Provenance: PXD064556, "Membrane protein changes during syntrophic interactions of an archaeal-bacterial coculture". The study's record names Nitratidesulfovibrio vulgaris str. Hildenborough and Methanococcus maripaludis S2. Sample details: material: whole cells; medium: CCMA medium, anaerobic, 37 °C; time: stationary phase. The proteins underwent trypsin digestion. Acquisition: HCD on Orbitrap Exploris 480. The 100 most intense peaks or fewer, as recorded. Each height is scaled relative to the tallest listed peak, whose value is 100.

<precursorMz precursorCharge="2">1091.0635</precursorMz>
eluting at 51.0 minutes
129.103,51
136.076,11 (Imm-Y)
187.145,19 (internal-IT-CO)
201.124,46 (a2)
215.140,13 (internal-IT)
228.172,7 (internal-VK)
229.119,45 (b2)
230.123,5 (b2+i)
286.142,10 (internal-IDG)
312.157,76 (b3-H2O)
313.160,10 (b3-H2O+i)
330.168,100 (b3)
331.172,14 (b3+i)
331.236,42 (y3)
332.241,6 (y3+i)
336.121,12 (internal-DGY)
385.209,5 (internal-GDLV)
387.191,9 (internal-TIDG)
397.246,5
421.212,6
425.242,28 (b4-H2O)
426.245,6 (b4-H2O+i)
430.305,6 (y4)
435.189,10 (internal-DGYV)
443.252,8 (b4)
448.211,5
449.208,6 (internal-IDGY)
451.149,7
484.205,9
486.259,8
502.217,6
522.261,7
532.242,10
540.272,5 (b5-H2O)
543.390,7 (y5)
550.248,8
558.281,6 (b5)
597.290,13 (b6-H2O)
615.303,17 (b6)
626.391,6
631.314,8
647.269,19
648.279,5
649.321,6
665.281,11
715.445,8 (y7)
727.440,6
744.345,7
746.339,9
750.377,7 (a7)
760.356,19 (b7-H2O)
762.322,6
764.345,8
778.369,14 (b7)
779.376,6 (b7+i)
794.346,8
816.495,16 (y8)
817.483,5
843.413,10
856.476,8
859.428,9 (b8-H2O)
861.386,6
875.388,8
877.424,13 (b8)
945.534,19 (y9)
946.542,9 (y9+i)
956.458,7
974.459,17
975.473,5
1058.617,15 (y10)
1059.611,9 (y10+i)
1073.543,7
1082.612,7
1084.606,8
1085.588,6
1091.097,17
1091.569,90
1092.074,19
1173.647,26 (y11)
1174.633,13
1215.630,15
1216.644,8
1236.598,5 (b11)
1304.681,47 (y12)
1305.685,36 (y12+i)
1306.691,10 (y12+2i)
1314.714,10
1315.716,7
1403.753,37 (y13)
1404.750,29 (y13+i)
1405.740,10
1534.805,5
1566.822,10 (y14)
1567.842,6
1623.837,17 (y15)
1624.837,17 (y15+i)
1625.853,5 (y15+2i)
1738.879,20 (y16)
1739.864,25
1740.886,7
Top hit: DITIDGYVMDIETGDLVKIA (confidence 0.99)
Modified residues: none | Monoisotopic mass: 2180.0923 Da | Precursor mass error: +9.3 ppm | Explained intensity: 63% | Backbone bonds with an ion: 15 of 19 | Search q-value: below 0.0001 | From protein: Carbonic anhydrase (MMP1299, Q6LXQ0) | Protein positions: 131-150 | Order not fixed by the main ion series: D1-I2, G14-D15, K18-A20